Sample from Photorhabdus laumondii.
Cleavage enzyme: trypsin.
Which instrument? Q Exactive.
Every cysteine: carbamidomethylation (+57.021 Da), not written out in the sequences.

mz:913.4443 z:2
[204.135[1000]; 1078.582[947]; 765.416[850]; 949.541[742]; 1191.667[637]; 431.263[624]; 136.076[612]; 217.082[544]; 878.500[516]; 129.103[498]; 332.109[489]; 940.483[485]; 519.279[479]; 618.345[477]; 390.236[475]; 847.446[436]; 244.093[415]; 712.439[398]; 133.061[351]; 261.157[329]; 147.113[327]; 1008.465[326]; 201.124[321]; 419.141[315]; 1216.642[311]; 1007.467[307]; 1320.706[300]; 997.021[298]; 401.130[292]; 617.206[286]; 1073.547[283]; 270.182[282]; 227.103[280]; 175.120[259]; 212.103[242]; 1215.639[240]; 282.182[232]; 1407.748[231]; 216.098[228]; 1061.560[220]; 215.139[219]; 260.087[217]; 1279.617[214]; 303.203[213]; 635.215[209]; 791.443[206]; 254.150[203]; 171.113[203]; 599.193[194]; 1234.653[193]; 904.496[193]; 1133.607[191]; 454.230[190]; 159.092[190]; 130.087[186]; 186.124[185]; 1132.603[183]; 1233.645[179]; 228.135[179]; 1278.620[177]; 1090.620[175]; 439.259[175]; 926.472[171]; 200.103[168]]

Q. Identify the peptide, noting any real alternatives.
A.
  TDDSSELEALFVESVGK: 0.99

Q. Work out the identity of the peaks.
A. 147.113: y1; 204.135: y2; 303.203: y3; 390.236: y4; 519.279: y5; 618.345: y6; 765.416: y7; 878.500: y8; 949.541: y9; 1078.582: y10; 1191.667: y11; 1320.706: y12; 1407.748: y13; 217.082: b2; 332.109: b3; 419.141: b4; 635.215: b6; 129.103: y1-H2O; 130.087: y1-NH3; 186.124: y2-H2O; 1061.560: y10-NH3; 401.130: b4-H2O; 617.206: b6-H2O; 261.157: internal-LF; 431.263: internal-ALFV